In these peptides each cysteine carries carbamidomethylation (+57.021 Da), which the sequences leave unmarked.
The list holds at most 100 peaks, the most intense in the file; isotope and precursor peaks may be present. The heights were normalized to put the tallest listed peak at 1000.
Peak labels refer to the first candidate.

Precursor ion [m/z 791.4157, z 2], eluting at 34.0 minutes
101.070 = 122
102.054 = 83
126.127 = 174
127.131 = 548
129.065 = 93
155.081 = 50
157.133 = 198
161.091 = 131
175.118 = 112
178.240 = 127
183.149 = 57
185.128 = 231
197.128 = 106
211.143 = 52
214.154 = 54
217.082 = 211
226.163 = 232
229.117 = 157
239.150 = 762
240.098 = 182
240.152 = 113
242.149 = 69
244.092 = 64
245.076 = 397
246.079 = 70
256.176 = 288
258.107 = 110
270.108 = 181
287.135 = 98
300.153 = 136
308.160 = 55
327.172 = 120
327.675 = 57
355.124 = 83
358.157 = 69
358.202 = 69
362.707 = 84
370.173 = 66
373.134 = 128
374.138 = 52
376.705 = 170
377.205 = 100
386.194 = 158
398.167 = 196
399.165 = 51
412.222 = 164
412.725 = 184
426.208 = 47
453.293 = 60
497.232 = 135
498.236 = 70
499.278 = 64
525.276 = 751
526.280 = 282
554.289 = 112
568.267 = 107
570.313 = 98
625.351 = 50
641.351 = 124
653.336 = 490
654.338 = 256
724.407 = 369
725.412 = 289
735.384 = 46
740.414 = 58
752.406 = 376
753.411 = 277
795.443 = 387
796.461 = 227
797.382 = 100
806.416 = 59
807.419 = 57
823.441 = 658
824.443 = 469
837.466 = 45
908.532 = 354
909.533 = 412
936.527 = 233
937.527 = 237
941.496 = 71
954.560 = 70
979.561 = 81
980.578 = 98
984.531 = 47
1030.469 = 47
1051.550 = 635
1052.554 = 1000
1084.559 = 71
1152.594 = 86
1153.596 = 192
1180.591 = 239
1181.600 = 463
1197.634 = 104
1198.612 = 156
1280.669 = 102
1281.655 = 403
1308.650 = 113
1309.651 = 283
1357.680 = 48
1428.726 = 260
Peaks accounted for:
immonium Q	101.070
immonium E	102.054
y2	161.091
b2-NH3	239.150
b2-NH3 M+1	240.152
b2	256.176
PGD internal	270.108
ALD internal	300.153
DEQ-H2O internal	355.124
LDE internal	358.157
DEQ internal	373.134
DEQ internal M+1	374.138
b7++	376.705
b7++ M+1	377.205
PGDQ internal	398.167
b8++	412.222
RPGD internal	426.208
PGDQV internal	497.232
PGDQV internal M+1	498.236
b5	525.276
b5 M+1	526.280
PGDQVA internal	568.267
b6	653.336
b6 M+1	654.338
a7	724.407
a7 M+1	725.412
b7	752.406
b7 M+1	753.411
a8	795.443
b8-NH3	806.416
b8-NH3 M+1	807.419
b8	823.441
b8 M+1	824.443
a9	908.532
b9	936.527
b9 M+1	937.527
b10	1051.550
a11	1152.594
b11	1180.591
b12	1308.650
ID: VRPGDQVALDEQLAA
Reliability: 99%
Modified residues: none | Chemical formula: C67H112N20O24 | Calculated monoisotopic mass: 1580.8158 Da | Precursor mass error: +0.6 ppm | Matched intensity: 52% | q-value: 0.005 | Species: Actinosynnema pretiosum

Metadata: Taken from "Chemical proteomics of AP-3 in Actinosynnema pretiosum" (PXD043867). The sample is from Actinosynnema pretiosum. The study asks which proteins of the ansamitocin P-3 (AP-3) producer Actinosynnema pretiosum bind its own product. Cell lysates were photo-crosslinked with an AP-3-derived diazirine-alkyne probe (QG-YNE) or a control probe lacking AP-3 (dead-YNE), enriched on streptavidin, and compared by TMT 2-plex in three assays with different UV exposure times. Conditions of this sample: strain: ATCC 31280; material: mycelium cell lysate; genotype: wild type; extract: photoaffinity probe pull-down, streptavidin enrichment; tmt mix: dead-YNE control probe (126) and QG-YNE AP-3 probe (127). Proteolysis: trypsin. Acquisition: HCD on Orbitrap Fusion Lumos.